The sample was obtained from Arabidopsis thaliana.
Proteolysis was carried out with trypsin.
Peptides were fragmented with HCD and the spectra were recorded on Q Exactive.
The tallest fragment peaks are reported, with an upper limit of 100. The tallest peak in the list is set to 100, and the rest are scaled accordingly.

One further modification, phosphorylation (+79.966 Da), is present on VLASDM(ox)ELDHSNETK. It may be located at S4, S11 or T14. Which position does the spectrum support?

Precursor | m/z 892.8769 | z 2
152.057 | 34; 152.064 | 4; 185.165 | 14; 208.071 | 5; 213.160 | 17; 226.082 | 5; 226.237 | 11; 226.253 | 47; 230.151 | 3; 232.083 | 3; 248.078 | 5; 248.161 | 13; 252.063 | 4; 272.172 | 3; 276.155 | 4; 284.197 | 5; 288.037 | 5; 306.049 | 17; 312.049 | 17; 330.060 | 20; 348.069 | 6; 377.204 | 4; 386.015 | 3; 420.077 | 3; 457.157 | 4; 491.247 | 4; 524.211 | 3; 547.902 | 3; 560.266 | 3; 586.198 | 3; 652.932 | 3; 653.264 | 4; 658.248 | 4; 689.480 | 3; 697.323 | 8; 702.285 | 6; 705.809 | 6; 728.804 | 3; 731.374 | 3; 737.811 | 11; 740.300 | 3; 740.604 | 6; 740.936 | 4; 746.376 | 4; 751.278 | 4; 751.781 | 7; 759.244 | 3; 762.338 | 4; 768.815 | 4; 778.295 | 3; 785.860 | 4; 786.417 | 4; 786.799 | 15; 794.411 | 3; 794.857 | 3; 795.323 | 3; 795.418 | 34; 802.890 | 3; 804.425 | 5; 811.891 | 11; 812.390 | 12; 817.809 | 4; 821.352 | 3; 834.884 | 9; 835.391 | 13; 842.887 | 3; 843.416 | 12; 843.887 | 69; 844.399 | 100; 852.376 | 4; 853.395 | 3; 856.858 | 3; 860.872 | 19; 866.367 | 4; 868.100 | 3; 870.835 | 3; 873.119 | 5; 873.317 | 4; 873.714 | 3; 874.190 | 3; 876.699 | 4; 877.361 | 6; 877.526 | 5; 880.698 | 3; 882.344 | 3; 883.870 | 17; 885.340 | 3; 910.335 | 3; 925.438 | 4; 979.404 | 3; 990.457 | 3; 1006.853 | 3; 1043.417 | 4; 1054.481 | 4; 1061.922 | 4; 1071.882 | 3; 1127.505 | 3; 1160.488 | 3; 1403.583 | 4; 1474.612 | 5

y2 at 248.161, y3 at 377.204 and y4 at 491.247: consistent with S11, not with T14. y5 at 658.248, b7 at 762.338 and b10 at 1127.505 can be matched with the modification on S11, but not with it on S4. The modification resides on S11; written in full, VLASDM(ox)ELDHS(ph)NETK.

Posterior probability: 0.99
Annotated peaks:
- y2, 248.161
- y3, 377.204
- y4, 491.247
- y5, 658.248
- y7, 910.335
- y12^2+, 751.278
- y13^2+, 786.799
- b2, 213.160
- b3, 284.197
- b7, 762.338
- b10, 1127.505
- y2-H2O, 230.151
- y5-H3PO4, 560.266
- y6-H3PO4, 697.323
- y8-H3PO4, 925.438
- y9-H3PO4, 1054.481
- y12-H3PO4, 1403.583
- y12-H3PO4^2+, 702.285
- y13-H3PO4, 1474.612
- y13-H3PO4^2+, 737.811
- a2, 185.165
- parent-H3PO4^2+, 843.887
- parent-CH4SO^2+, 860.872
- parent-H2O^2+, 883.870
- y12^2+ isotope, 751.781